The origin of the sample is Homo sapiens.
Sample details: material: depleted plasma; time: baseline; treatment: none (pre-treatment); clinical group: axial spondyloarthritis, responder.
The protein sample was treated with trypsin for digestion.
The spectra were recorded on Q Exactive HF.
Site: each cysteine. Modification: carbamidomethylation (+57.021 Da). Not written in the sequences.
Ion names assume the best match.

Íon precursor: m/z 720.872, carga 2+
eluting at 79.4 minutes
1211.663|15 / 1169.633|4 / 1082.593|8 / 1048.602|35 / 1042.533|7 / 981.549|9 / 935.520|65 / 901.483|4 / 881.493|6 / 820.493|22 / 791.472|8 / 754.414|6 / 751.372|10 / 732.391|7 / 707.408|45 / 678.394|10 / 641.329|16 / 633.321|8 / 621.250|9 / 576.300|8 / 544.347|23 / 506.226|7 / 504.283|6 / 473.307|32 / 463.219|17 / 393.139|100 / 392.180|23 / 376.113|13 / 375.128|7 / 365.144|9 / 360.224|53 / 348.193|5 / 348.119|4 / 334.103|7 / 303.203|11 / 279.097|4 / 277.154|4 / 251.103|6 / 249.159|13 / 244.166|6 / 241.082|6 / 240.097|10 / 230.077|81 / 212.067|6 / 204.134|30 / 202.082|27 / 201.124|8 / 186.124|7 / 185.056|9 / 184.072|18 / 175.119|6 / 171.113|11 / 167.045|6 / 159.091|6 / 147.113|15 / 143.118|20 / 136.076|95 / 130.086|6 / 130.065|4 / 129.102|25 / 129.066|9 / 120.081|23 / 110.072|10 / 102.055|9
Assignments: y1-H2O at 129.102 | y1-NH3 at 130.086 | imm(Y) at 136.076 | internal IG-CO at 143.118 | y1 at 147.113 | internal IG at 171.113 | y2-H2O at 186.124 | a2 at 202.082 | y2 at 204.134 | b2-H2O at 212.067 | b2 at 230.077 | internal YL-CO at 249.159 | internal DY-CO at 251.103 | internal YL at 277.154 | internal DY at 279.097 | y3 at 303.203 | internal IYA at 348.193 | y4 at 360.224 | a3 at 365.144 | b3-H2O at 375.128 | b3-NH3 at 376.113 | internal DYL at 392.180 | b3 at 393.139 | internal DIYA at 463.219 | y5 at 473.307 | b4 at 506.226 | y6 at 544.347 | b5 at 621.250 | y7 at 707.408 | y8 at 820.493 | y9 at 935.520 | y10 at 1048.602 | y11 at 1211.663
Matches:
1) NDYLDIYAIGVGK | 0.99
Modifications: none
Molecular formula: C66H101N15O21
Share of listed intensity explained: 77%
Cleavages seen: 11 of 12
Protein: Complement C2 (C2, P06681)
Location: 403-415
Protein's organism: Homo sapiens
Order not shown by the fragments: N1-D2